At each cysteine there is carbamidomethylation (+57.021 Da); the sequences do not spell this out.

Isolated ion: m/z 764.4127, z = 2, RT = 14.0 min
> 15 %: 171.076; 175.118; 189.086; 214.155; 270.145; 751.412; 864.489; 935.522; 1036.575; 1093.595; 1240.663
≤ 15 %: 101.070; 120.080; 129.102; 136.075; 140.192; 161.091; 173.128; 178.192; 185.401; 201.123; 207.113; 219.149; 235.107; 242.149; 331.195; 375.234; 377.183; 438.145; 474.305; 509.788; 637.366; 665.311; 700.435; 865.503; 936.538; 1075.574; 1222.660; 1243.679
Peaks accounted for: 175.118 is y1 +R; 375.234 is y3 +SL; 474.305 is y4 +V; 637.366 is y5 +Y; 751.412 is y6 +N; 864.489 is y7 +L; 935.522 is y8 +A; 1036.575 is y9 +T; 1093.595 is y10 +G; 1240.663 is y11 +F; 189.086 is b2 +ST; 509.788 is y9-H2O²⁺; 1075.574 is y10-H2O; 1222.660 is y11-H2O; 171.076 is b2-H2O; 270.145 is b3-H2O; 161.091 is a2; 173.128 is int TV-CO; 201.123 is int TV; 377.183 is int NYV; 120.080 is imm(F); 136.075 is imm(Y)
Peptide call: STVFGTALNYVSLR (99%)
Modifications: none
Elemental formula: C69H110N18O21
Monoisotopic mass: 1526.8093 Da
Backbone bonds with an ion: 11 of 13
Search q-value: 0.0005
Neutral mass: 1526.811 Da

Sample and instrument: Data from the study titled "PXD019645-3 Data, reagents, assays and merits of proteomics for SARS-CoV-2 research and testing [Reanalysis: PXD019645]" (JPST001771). The sample: material: cells. For digestion, trypsin was used. Instrument | Orbitrap Fusion Lumos.